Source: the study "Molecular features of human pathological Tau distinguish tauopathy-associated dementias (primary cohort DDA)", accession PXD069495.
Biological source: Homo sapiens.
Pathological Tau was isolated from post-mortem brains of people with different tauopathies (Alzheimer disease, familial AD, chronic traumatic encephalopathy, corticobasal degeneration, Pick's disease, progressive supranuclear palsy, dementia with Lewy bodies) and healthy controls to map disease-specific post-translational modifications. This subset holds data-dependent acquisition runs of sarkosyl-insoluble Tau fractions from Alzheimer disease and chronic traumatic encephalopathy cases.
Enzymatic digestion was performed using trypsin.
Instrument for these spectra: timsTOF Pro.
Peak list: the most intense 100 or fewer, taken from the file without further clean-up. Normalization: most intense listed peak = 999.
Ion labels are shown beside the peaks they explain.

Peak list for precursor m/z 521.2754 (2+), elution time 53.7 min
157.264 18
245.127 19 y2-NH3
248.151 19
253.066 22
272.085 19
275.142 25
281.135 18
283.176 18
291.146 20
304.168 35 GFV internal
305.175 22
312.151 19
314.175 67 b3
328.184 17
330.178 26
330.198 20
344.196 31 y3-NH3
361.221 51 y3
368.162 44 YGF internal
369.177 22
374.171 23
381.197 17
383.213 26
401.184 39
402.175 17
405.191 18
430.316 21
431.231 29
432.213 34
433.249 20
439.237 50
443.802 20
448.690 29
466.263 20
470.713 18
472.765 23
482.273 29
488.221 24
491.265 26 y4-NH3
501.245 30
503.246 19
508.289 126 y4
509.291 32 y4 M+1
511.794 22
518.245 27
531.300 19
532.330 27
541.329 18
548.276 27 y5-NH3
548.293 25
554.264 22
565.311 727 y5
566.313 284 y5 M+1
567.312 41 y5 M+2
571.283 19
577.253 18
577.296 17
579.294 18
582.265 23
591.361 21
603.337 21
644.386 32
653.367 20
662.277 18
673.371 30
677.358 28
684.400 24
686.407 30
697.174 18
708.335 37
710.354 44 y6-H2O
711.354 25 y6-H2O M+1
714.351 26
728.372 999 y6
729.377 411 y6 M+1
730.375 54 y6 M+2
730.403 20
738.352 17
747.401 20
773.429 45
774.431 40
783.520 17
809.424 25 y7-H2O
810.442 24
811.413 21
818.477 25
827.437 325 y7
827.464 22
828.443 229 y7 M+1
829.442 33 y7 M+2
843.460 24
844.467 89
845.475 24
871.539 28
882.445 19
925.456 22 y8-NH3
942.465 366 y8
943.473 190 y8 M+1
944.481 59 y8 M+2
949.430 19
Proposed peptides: {"VDVYGFVSR": "very high, 99%"}
Calculated mass: 1040.5291 Da
Taxon: Homo sapiens
Neutral mass: 1040.536 Da
Residues the ladder does not order: V7-R9